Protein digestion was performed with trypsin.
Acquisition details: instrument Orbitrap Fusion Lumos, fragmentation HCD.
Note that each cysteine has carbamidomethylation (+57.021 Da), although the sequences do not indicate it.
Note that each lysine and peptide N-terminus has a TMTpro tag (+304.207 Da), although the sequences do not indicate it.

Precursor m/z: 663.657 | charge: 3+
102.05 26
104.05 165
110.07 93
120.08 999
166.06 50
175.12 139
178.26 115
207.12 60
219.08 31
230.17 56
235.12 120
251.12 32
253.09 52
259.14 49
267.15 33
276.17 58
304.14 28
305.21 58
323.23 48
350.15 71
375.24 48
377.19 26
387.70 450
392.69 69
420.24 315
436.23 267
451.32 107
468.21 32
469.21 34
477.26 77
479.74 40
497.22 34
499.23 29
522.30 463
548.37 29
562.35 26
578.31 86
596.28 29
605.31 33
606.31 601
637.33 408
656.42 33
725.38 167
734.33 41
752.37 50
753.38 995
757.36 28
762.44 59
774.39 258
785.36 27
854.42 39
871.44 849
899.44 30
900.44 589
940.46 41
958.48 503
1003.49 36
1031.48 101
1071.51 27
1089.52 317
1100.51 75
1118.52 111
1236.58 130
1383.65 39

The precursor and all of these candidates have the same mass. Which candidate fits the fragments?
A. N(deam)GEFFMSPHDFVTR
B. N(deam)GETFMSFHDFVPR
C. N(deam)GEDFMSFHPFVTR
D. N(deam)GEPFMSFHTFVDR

Final answer: A, N(deam)GEFFMSPHDFVTR.

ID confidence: secure
Labelled peaks:
175.12,y1
276.17,y2
375.24,y3
522.30,y4
637.33,y5
774.39,y6
387.70,y6++
871.44,y7
436.23,y7++
958.48,y8
479.74,y8++
1089.52,y9
1236.58,y10
1383.65,y11
785.36,y13++
420.24,b1
477.26,b2
606.31,b3
753.38,b4
900.44,b5
1031.48,b6
1118.52,b7
734.33,b10++
259.14,y2-NH3
757.36,y6-NH3
854.42,y7-NH3
940.46,y8-H2O
1071.51,y9-H2O
1100.51,b7-H2O
578.31,a3
725.38,a4
1003.49,a6
207.12,int PH-CO
219.08,int MS
235.12,int PH
253.09,int HD
350.15,int PHD
497.22,int PHDF
499.23,int HDFV
596.28,int PHDFV
102.05,immonium E
104.05,immonium M
110.07,immonium H
120.08,immonium F
305.21,intact tag